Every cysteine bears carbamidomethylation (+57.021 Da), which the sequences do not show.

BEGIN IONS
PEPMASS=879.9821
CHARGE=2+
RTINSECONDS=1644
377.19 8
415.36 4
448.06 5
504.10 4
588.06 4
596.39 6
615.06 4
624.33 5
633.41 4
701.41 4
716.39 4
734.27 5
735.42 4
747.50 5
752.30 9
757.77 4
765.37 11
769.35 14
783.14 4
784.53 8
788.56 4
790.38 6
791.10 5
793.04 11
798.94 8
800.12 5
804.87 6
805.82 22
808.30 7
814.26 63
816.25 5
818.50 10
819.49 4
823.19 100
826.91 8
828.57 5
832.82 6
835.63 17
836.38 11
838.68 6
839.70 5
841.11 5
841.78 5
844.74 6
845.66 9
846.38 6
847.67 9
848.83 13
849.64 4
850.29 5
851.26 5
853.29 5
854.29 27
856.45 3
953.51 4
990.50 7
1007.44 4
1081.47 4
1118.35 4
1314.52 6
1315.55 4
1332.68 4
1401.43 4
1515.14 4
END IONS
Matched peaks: y9 = 1007.44; b6 = 624.33; b7 +K = 752.30; b9 +SN = 953.51; b10 +K = 1081.47; b15^2 = 814.26; y9-NH3 = 990.50; y15-H2O^2 = 835.63; a6 = 596.39
Putative IDs:
* ARLSPVKSNKQSSSRN: 99%
Chemical formula: C71H127N27O25
Monoisotopic mass: 1757.9496 Da
Precursor mass error: +0.0 ppm
Share of listed intensity explained: 21%
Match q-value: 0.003
Source protein: 3-isopropylmalate dehydratase (leu2, O14289)
Protein positions: 741-756
Protein's organism: Schizosaccharomyces pombe

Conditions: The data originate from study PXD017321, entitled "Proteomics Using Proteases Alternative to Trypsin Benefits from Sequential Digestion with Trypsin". The sample material stems from Schizosaccharomyces pombe OY26. Fragment spectra were generated by CID and measured on LTQ Orbitrap Elite. Fragment tolerance: 0.5 m/z.